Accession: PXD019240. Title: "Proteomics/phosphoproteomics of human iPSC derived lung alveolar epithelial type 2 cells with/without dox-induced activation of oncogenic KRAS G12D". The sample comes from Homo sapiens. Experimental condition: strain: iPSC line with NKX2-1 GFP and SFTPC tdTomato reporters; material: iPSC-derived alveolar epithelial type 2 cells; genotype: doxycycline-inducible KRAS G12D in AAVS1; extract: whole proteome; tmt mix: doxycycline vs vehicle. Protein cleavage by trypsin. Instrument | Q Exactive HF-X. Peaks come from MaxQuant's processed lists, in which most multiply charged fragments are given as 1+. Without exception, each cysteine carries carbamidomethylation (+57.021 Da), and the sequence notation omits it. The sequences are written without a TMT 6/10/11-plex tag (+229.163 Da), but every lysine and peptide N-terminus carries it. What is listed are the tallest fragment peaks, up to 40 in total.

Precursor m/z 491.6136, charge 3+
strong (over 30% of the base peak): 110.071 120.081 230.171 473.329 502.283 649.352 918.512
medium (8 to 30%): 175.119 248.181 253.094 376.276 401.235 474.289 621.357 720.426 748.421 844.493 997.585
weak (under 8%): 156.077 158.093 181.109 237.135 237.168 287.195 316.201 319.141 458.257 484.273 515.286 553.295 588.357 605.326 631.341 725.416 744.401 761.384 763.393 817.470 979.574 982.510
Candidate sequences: {"GNTFVHDPK": "99%"}
PTMs: only the fixed ones
Chemical formula: C61[13C]8H107N15[15N]2O18
Bonds covered: 8 of 8
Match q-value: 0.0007
Marked peaks: {"110.07": "immonium H", "120.08": "immonium F", "230.17": "whole tag", "237.14": "int(VH)", "237.17": "y2++", "253.09": "int(HD)", "287.20": "b1", "376.28": "y1", "401.24": "b2", "473.33": "y2", "474.29": "a3", "484.27": "b3-H2O", "502.28": "b3", "588.36": "y3", "621.36": "a4", "631.34": "b4-H2O", "649.35": "b4", "720.43": "a5", "725.42": "y4", "748.42": "b5"}